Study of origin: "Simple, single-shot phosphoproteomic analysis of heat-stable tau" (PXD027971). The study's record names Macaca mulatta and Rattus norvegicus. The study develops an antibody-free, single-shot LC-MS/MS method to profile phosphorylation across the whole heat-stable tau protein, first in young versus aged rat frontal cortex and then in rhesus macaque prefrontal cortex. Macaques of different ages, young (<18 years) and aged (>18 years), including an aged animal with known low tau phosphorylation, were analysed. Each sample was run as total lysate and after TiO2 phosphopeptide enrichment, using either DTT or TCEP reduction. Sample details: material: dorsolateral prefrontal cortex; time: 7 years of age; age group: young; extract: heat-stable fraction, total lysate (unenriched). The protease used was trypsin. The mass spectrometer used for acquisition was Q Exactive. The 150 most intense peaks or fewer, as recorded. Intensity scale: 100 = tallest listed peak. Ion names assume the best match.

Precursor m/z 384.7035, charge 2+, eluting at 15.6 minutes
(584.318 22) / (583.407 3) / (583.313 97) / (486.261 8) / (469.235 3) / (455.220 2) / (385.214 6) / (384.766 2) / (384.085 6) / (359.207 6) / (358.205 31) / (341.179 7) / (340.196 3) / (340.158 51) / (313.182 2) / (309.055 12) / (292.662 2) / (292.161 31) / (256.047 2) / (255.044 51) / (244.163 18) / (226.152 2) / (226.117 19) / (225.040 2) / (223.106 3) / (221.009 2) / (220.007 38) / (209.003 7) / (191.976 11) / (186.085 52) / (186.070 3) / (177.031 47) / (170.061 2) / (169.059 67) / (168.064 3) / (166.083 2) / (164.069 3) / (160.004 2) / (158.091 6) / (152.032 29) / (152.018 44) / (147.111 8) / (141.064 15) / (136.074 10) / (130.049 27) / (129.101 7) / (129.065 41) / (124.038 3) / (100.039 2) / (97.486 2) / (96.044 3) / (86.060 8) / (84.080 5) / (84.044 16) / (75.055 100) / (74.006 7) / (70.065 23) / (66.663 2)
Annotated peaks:
m/z 583.313: y5
m/z 169.059: b2-NH3
m/z 186.085: b2
m/z 340.158: int PQN
m/z 292.161: y5^2+
m/z 358.205: y3
m/z 70.065: immonium P
m/z 584.318: y5 isotope
m/z 244.163: y2
m/z 84.044: immonium Q-NH3
m/z 147.111: y1
m/z 486.261: y4
m/z 129.101: y1-H2O
m/z 341.179: y3-NH3
m/z 158.091: a2
m/z 359.207: y3 isotope
m/z 84.080: immonium K-NH3
m/z 340.196: y3-H2O
m/z 469.235: y4-NH3
m/z 292.662: y5^2+ isotope
m/z 226.152: y2-H2O
m/z 170.061: b2-NH3 isotope
Peptide: GQPQNPK
Probability: 0.99
Modified residues: none
Chemical formula: C32H53N11O11
Theoretical neutral mass: 767.3926 Da
Precursor mass error: -0.2 ppm
Intensity explained: 47%
Bonds covered: 5 of 6
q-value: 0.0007
Observed mass: 767.392 Da
Residues the ladder does not order: G1-Q2